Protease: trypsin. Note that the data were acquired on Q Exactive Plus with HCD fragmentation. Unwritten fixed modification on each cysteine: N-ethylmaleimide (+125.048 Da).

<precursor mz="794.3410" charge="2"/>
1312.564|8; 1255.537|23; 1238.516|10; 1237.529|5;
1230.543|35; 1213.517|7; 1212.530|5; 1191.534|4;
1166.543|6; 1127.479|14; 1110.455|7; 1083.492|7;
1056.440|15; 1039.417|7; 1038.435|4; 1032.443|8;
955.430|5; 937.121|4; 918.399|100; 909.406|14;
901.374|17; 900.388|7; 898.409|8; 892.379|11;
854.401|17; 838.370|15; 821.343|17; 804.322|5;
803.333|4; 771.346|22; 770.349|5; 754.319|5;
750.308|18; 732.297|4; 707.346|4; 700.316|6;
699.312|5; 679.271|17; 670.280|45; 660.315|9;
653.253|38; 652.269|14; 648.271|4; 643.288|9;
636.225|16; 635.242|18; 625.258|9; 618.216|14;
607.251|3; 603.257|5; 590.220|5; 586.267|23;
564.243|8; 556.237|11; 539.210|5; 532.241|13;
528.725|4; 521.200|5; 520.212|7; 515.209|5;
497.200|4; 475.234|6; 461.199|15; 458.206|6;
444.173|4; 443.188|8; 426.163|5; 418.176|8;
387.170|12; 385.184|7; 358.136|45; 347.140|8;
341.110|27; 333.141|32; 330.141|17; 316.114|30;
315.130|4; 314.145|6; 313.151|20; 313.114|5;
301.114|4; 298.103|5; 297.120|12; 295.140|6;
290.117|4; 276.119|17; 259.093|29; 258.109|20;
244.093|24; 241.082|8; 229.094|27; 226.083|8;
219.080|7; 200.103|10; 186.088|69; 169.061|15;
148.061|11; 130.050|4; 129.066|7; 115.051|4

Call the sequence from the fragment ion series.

The neutral mass of the precursor (m/z 794.3410, 2+) is 1586.667 Da.

y series, reading in from the C-terminus, initial value water plus a proton (19.018):
y1 148.061: +129.043 = E
y2 276.119: +128.058 = Q
y3 333.141: +57.022 = G
y4 461.199: +128.058 = Q
y5 532.241: +71.042 = A
y6 679.271: +147.030 = M(+15.99)
y7 750.308: +71.037 = A
y8 821.343: +71.035 = A
y9 918.399: +97.056 = P
y10 1032.443: +114.044 = N
y12 1230.543: +198.100 = possibly P + T
From the end of the y ladder to the whole peptide (MH+): 357.13 = residues left unassigned

b-ion series, N-terminus onward, starting at 1.007 (a proton):
b(n) 115.051: +114.044 = a mass that would fit N, or G + G
b(n) 229.094: +114.043 = N
b(n) 358.136: +129.042 = E
b(n) 556.237: +198.101 = possibly P + T
b(n) 670.280: +114.043 = N
b(n) 838.370: +168.090 = possibly A + P
b(n) 909.406: +71.036 = A
b(n) 1056.440: +147.034 = M(+15.99)
b(n) 1127.479: +71.039 = A
b(n) 1255.537: +128.058 = Q
b(n) 1312.564: +57.027 = G
From the last b ion up to MH+ less water: 257.10 = possibly A + W, or E + Q

Combined: <gap 114.044>NE<gap 198.101>NPAAM[Oxidation]AQGQE. These steps give only the mass of each gap.

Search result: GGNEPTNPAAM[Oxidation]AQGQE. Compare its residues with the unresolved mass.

GG accounts for the 114.044 gap (calc. 114.043).
PT accounts for the 198.101 gap (calc. 198.100).
The peptide's calculated mass is 1586.663 Da.

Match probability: 99%
Explained peaks:
115.05 b2
130.05 y1-H2O
148.06 y1
186.09 int. QG
200.10 int. AQ
219.08 int. AM[Oxidation]
226.08 int. NE-H2O
229.09 b3
244.09 int. NE
258.11 y2-H2O
259.09 y2-NH3
276.12 y2
290.12 int. AAM[Oxidation]
295.14 int. PTN-H2O
301.11 int. GNE
313.15 int. PTN
314.15 int. QGQ
315.13 y3-H2O
316.11 y3-NH3
330.14 a4
333.14 y3
341.11 b4-NH3
347.14 int. M[Oxidation]AQ
358.14 b4
385.18 int. AQGQ
387.17 int. PAAM[Oxidation]
418.18 int. AM[Oxidation]AQ
443.19 y4-H2O
444.17 y4-NH3
458.21 int. PAAM[Oxidation]A
461.20 y4
515.21 y5-NH3
532.24 y5
539.21 b6-NH3
556.24 b6
586.27 int. PAAM[Oxidation]AQ
652.27 b7-H2O
653.25 b7-NH3
670.28 b7
679.27 y6
732.30 y7-H2O
750.31 y7
803.33 y8-H2O
804.32 y8-NH3
821.34 y8
838.37 b9
854.40 y9-CH4SO
892.38 b10-NH3
900.39 y9-H2O
901.37 y9-NH3
909.41 b10
918.40 y9
1032.44 y10
1038.44 b11-H2O
1039.42 b11-NH3
1056.44 b11
1110.46 b12-NH3
1127.48 b12
1166.54 y12-CH4SO
1191.53 b13-CH4SO
1212.53 y12-H2O
1213.52 y12-NH3
1230.54 y12
1237.53 b13-H2O
1238.52 b13-NH3
1255.54 b13
1312.56 b14